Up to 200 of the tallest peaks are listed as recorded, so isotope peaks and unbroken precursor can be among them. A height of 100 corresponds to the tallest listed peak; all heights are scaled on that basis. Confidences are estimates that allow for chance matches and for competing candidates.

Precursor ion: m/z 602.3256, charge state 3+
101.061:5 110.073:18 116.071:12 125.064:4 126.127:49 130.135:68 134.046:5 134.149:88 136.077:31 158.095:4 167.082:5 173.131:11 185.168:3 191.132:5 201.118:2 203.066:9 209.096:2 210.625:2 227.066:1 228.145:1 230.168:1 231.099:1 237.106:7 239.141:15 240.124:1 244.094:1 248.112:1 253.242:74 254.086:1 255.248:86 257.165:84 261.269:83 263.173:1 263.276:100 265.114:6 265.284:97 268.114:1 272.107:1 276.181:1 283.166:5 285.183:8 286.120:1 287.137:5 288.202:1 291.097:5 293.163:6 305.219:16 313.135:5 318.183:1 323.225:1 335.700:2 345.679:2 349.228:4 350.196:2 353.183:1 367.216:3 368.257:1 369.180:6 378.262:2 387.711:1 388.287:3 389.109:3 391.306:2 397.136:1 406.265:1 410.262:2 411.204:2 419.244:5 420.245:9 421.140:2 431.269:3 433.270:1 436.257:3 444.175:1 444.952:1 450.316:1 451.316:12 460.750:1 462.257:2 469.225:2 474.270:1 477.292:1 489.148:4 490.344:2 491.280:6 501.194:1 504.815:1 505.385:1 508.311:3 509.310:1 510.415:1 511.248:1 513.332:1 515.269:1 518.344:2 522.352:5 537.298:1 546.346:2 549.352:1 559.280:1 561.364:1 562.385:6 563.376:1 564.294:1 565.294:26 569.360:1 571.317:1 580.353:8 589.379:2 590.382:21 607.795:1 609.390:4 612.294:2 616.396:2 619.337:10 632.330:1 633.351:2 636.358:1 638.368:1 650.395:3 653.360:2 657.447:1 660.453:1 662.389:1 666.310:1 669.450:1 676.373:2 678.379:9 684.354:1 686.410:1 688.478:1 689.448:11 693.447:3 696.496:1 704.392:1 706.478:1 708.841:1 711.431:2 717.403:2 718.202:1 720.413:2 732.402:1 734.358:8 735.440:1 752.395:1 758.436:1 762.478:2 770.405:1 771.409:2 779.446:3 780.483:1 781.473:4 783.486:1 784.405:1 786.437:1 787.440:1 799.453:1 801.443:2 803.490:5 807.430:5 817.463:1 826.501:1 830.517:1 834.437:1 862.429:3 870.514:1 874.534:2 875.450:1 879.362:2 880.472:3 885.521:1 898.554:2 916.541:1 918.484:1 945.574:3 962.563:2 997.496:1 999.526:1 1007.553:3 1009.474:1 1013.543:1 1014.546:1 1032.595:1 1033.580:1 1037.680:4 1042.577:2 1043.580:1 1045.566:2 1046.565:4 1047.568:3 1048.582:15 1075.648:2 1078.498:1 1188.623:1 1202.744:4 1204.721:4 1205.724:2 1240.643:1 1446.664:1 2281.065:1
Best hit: (tmtpro)-DAQDQYSLEK(tmtpro), probable, 90%
Share of listed intensity explained: 23%
Ions assigned:
ion	m/z
reporter	126.127
reporter	130.135
reporter	134.149
immonium Y	136.077
b(1)	420.245
y(1)	451.316
b(2)	491.280
y(2)	580.353
b(3)	619.337
y(9)-H2O 2+	684.354
y(3)	693.447
b(4)	734.358
y(4)-H2O	762.478
y(4)	780.483
b(5)	862.429
Probable co-eluting peptide: (tmtpro)-MEIESDSTSAK(tmtpro)/3 at m/z 602.65, with b(2) 565.294, y(3) 609.390, b(3) 678.379, b(4) 807.430, y(7) 999.526

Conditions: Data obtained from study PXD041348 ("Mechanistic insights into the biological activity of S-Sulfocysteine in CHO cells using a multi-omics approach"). The sample comes from Cricetulus griseus. The proteins had been digested by trypsin. These spectra were measured on timsTOF Pro.